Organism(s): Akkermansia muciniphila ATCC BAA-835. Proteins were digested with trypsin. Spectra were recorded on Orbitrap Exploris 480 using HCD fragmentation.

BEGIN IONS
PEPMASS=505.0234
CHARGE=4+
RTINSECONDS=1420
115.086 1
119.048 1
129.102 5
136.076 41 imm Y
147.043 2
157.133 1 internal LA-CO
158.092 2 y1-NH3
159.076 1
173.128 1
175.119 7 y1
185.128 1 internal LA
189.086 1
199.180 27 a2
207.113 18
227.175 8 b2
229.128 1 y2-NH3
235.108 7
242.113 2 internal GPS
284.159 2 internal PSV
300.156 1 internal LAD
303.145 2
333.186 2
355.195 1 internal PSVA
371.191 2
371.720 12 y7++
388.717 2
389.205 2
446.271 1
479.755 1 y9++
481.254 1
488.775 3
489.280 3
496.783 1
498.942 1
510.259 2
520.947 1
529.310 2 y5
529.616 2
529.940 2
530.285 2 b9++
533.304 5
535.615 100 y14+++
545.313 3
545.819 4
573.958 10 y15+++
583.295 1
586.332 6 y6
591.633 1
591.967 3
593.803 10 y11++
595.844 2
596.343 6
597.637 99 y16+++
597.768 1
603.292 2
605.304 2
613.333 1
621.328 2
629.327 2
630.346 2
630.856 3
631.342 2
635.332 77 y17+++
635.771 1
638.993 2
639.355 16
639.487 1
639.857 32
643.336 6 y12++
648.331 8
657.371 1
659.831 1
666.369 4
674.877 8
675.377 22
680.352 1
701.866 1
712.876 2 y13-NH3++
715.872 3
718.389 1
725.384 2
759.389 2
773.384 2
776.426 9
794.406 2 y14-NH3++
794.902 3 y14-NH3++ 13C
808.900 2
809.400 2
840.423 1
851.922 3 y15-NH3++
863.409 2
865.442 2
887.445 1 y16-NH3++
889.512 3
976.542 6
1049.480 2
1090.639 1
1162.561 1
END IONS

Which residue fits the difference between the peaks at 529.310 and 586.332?
Taking the difference yields 57.022, in agreement with glycine (G), residue mass 57.021.

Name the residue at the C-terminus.
R (arginine).

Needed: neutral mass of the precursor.
Result 2016.064 Da; calc: (m/z − 1.00728) × 4.

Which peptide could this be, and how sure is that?
ILADYRVPMTDRGPSVAR, secure
Probably mixed in: YASTLSIKDSLSAR, 3+, precursor 504.61. Ions: b2 at 235.108, y3 at 333.186, y4 at 446.271, y5 at 533.304, y6 at 648.331, y7 at 776.426, y8 at 889.512, y9 at 976.542